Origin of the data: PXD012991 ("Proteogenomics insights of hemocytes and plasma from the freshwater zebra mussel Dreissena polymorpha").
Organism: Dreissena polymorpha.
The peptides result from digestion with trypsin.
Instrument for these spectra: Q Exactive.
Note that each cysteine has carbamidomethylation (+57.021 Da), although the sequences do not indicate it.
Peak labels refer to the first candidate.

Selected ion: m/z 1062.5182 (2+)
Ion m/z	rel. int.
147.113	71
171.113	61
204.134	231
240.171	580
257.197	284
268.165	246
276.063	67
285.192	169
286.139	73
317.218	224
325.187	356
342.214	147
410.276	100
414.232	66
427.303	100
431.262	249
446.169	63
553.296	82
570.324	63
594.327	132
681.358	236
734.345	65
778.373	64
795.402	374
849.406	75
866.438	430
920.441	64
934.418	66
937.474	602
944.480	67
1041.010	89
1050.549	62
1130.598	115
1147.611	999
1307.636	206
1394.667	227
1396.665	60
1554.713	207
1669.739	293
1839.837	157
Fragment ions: {"y1": 147.113, "y2": 204.134, "y3": 317.218, "y4": 431.262, "y5": 594.327, "y6": 681.358, "y7": 795.402, "y8": 866.438, "y9": 937.474, "y10": 1050.549, "y11": 1147.611, "y12": 1307.636, "y13": 1394.667, "y14": 1554.713, "y15": 1669.739, "y17": 1839.837, "b2": 285.192, "b3": 342.214, "b5": 570.324, "y4-NH3": 414.232, "y7-NH3": 778.373, "y8-NH3": 849.406, "y9-NH3": 920.441, "y11-NH3": 1130.598, "b2-NH3": 268.165, "b3-NH3": 325.187, "b5-NH3": 553.296, "a2": 257.197, "internal-IG": 171.113, "internal-DC": 276.063, "internal-GID": 286.139, "internal-GIDC": 446.169}
Assignment: K(carb)IGIDCSCPIAANSYNLGK
Estimated confidence: 0.45
Other candidates: (carb)-KIGIDCSCPIAANSYNLGK 0.45
Protein match: MD-2-related lipid-recognition domain-containing protein (DPMN_108049, A0A9D4K845)
Species: Dreissena polymorpha